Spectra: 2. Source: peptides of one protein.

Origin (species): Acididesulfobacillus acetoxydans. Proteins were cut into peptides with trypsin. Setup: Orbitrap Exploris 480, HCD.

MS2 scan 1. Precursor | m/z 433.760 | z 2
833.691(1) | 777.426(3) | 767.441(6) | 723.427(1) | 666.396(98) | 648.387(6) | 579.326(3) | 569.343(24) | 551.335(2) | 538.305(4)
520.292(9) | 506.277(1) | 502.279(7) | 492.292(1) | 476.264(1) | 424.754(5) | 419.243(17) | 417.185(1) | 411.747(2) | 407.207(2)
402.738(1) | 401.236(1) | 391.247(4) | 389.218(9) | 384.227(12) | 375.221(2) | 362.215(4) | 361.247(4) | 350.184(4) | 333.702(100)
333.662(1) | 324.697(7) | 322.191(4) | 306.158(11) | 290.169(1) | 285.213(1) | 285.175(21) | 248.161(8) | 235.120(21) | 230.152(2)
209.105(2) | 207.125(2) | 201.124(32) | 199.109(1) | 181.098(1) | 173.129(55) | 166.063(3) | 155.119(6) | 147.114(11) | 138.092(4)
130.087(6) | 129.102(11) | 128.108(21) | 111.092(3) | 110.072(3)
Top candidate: VTPHAITK
Match confidence: very strong, 99%
Also possible: -
Identified fragments: imm(H) (110.072), y1-H2O (129.102), y1-NH3 (130.087), y1 (147.114), a2 (173.129), int. TP-H2O (181.098), int. TP (199.109), b2 (201.124), int. PH-CO (207.125), int. HA (209.105), y2-H2O (230.152), int. PH (235.120), y2 (248.161), y5 2+ (285.175), int. PHA (306.158), int. HAI (322.191), y6-H2O 2+ (324.697), y6 2+ (333.702), y3 (361.247), y7-H2O 2+ (375.221), y7 2+ (384.227), int. TPHA (407.207), int. PHAI (419.243), p-H2O 2+ (424.754), b5 (506.277), int. PHAIT (520.292), y5-H2O (551.335), y5 (569.343), y6-H2O (648.387), y6 (666.396), y7 (767.441)

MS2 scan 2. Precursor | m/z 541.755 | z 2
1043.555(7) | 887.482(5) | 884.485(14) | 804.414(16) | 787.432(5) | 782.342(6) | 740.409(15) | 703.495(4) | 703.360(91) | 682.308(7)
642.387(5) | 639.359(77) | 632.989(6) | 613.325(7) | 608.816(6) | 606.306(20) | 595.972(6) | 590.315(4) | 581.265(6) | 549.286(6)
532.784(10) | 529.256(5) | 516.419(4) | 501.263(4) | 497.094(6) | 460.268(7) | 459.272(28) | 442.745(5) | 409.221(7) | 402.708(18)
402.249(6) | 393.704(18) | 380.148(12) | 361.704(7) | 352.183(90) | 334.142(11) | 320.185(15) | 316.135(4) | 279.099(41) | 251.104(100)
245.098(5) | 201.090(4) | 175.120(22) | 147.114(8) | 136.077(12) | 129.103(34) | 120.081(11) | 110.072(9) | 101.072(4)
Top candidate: DYTPM[Oxidation]GLNR
Match confidence: very strong, 99%
Also possible: -
Identified fragments: imm(Y) (136.077), y1 (175.120), int. PM[Oxidation] (245.098), a2 (251.104), b2 (279.099), y6-CH4SO 2+ (320.185), y6 2+ (352.183), b3 (380.148), y7-H2O 2+ (393.704), y3 (402.249), y7 2+ (402.708), y4 (459.272), y5 (606.306), y6-CH4SO (639.359), y6 (703.360), y7-CH4SO (740.409), y7 (804.414)

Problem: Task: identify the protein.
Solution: Penicillin-binding protein 1A (DEACI_2858, A0A8S0Y3L3).

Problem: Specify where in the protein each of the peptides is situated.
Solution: DYTPMGLNR (372-380), VTPHAITK (517-524).

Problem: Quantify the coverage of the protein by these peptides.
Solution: Of 887 residues, they cover 17 (2%).